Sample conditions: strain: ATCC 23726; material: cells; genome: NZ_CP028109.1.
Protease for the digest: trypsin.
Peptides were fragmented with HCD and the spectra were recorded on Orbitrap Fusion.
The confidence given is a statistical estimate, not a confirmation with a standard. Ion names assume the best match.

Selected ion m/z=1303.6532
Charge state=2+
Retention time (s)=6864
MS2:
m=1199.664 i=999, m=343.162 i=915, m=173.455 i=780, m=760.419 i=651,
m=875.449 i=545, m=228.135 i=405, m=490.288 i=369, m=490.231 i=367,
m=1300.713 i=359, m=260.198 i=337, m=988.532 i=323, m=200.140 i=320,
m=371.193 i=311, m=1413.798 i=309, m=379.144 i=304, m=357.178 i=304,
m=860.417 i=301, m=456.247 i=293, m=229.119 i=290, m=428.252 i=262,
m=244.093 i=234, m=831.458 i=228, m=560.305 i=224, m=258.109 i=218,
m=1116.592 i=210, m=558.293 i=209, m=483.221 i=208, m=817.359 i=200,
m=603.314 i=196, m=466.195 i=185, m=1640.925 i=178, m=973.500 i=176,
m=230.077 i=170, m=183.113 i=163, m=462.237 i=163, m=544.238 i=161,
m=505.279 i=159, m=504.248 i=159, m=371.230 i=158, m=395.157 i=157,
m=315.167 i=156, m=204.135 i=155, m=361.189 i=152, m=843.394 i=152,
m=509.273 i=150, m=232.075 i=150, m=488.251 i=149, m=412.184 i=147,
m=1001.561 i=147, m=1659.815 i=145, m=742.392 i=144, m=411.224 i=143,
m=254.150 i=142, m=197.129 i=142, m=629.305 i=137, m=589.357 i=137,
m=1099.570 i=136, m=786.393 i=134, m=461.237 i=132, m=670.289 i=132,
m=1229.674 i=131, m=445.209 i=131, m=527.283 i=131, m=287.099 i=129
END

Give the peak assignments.
343.16: b3, 760.42: y7, 875.45: y8, 490.29: y4, 260.20: y2, 988.53: y9, 379.14: int C[Carbamidomethyl]AF, 357.18: int QID, 456.25: b4, 229.12: b2, 428.25: a4, 1116.59: y10, 817.36: b7-NH3, 371.23: y3-H2O, 315.17: a3, 1659.82: y15, 589.36: y5, 1099.57: y10-NH3, 670.29: b6-NH3, 1229.67: y11, 287.10: int DGN

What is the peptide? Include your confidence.
LDNLC[Carbamidomethyl]AFLDSNNLQIDGNVTEIK (confidence 85%)

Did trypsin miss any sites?
None present.

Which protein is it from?
Transketolase, thiamine diphosphate binding domain protein (tkt, D5RFZ0), residues 167 to 189.

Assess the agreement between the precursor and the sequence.
A theoretical m/z of 1303.6420 puts the error at +8.6 ppm.

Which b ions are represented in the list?
b2, b3 and b4.